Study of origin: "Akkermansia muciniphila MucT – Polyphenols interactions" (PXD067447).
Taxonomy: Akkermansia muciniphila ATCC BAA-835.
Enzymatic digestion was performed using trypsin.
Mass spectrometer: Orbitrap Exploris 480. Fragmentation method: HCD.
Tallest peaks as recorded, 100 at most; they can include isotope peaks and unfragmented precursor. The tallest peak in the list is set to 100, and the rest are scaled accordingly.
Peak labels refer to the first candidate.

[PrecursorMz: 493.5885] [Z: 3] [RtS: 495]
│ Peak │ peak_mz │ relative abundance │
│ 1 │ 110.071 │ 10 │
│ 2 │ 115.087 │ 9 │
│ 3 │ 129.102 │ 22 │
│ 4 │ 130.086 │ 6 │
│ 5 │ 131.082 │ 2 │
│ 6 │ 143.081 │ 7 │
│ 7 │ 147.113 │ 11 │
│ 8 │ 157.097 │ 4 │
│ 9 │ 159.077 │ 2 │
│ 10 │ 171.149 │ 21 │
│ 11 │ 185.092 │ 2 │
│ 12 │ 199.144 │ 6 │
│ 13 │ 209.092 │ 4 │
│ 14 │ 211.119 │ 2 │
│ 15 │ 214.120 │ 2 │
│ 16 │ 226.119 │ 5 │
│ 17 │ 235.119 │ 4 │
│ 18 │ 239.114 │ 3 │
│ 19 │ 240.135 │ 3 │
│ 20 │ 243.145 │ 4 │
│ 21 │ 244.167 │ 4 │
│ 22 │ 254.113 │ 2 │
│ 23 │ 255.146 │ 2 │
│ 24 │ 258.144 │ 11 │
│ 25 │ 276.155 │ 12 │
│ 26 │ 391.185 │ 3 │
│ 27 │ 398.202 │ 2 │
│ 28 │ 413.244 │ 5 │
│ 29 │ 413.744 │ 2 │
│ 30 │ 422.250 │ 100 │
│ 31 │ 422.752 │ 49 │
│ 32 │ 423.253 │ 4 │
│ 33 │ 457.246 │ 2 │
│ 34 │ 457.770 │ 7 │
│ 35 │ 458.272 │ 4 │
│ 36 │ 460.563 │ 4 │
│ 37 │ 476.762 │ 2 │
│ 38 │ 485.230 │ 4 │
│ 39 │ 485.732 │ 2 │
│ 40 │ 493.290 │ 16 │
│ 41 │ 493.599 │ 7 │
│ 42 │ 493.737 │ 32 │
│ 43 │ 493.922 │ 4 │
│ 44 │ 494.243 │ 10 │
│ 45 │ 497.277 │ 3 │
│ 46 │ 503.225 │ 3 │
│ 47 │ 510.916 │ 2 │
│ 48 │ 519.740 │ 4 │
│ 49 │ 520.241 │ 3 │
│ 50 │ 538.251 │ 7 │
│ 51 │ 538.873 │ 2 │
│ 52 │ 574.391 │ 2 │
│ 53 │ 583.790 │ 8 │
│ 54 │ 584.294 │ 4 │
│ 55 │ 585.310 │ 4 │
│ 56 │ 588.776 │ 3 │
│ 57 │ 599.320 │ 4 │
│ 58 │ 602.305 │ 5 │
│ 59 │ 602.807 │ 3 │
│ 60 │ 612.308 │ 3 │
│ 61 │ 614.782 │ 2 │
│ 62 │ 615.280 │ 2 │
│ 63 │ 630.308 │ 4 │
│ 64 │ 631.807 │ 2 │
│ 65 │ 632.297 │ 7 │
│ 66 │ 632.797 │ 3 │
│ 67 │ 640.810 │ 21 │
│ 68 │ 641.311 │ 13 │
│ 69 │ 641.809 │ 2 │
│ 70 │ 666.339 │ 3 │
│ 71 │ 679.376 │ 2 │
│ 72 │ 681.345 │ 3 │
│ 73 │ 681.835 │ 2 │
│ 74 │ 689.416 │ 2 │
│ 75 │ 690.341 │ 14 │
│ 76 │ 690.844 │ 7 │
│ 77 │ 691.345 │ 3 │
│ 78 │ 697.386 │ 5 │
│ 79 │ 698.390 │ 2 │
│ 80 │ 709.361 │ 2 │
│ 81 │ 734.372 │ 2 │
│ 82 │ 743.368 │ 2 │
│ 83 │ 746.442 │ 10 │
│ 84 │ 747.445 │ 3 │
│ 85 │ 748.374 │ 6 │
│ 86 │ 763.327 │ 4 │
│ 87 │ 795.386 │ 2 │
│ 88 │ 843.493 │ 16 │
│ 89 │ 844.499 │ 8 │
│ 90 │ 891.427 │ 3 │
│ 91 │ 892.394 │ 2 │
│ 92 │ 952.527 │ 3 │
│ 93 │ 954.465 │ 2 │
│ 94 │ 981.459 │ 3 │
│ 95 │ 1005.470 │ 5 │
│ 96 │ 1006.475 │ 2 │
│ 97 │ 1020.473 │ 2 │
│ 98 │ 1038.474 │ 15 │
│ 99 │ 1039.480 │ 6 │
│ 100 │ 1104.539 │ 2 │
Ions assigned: 147.113 [y1], 276.155 [y2], 391.185 [y3], 538.251 [y4], 666.339 [y5], 795.386 [y6], 398.202 [y6^2+], 981.459 [y8], 1038.474 [y9], 519.740 [y9^2+], 583.790 [y10^2+], 640.810 [y11^2+], 690.341 [y12^2+], 460.563 [y12^3+], 199.144 [b2], 602.305 [b11^2+], 129.102 [y1-18], 130.086 [y1-17], 258.144 [y2-18], 520.241 [y4-18], 1020.473 [y9-18], 631.807 [y11-18^2+], 632.297 [y11-17^2+], 681.345 [y12-18^2+], 681.835 [y12-17^2+], 171.149 [a2], 243.145 [internal KGG], 584.294 [y10^2+ isotope], 602.807 [b11^2+ isotope], 632.797 [y11-17^2+ isotope], 641.311 [y11^2+ isotope], 641.809 [y11^2+ 2nd isotope], 690.844 [y12^2+ isotope], 691.345 [y12^2+ 2nd isotope], 1039.480 [y9 isotope]
What it could be:
1. VVNKGGEEKFDEK, 0.99
Modifications: none | Chemical formula: C64H103N17O23 | Calculated mass: 1477.7413 Da | Precursor error: +1.6 ppm | From protein: Peptidyl-prolyl cis-trans isomerase (Amuc_1282, B2URM2) | Order taken from the database: G6-E7
Looks chimeric with: AAPGDKVTVK, charge 2, m/z 493.29; its peaks: 143.081 [b2], 240.135 [b3], 574.391 [y5], 689.416 [y6], 746.442 [y7], 843.493 [y8]